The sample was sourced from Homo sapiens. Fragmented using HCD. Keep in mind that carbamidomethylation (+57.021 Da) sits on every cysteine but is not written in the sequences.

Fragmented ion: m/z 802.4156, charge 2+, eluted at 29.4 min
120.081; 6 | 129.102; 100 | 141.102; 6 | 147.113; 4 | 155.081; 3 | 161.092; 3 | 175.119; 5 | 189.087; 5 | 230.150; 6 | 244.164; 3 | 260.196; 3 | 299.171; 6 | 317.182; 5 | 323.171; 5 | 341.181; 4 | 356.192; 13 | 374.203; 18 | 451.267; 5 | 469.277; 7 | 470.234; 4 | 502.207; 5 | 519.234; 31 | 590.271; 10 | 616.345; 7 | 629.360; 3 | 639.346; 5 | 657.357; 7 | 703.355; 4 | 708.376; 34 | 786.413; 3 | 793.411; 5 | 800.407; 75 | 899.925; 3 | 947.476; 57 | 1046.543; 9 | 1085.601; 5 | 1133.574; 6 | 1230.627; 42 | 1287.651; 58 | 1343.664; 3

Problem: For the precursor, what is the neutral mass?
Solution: Using (m/z − 1.00728) × 2, the mass is 1602.817 Da.

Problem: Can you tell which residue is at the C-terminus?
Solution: Arginine, R.

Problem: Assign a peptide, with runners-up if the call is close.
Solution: STKGPSVFPLAPCSR (0.99)

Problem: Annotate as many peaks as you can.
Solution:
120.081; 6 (F immonium) | 129.102; 100 (?) | 141.102; 6 (?) | 147.113; 4 (?) | 155.081; 3 (internal GP) | 161.092; 3 (a2) | 175.119; 5 (y1) | 189.087; 5 (b2) | 230.150; 6 (internal TK) | 244.164; 3 (?) | 260.196; 3 (?) | 299.171; 6 (b3-H2O) | 317.182; 5 (b3) | 323.171; 5 (?) | 341.181; 4 (internal GPSV) | 356.192; 13 (b4-H2O) | 374.203; 18 (b4) | 451.267; 5 (?) | 469.277; 7 (?) | 470.234; 4 (?) | 502.207; 5 (y4-NH3) | 519.234; 31 (y4) | 590.271; 10 (y5) | 616.345; 7 (?) | 629.360; 3 (a7) | 639.346; 5 (b7-H2O) | 657.357; 7 (b7) | 703.355; 4 (y6) | 708.376; 34 (y13++) | 786.413; 3 (b8-H2O) | 793.411; 5 (p-H2O++) | 800.407; 75 (y7) | 899.925; 3 (?) | 947.476; 57 (y8) | 1046.543; 9 (y9) | 1085.601; 5 (b11) | 1133.574; 6 (y10) | 1230.627; 42 (y11) | 1287.651; 58 (y12) | 1343.664; 3 (?)

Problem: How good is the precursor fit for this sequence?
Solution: Calculated m/z 802.4167 implies an error of -1.3 ppm.

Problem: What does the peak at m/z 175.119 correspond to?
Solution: The ion observed at m/z 175.119 is y1. It represents the last residue (R), charge 1+.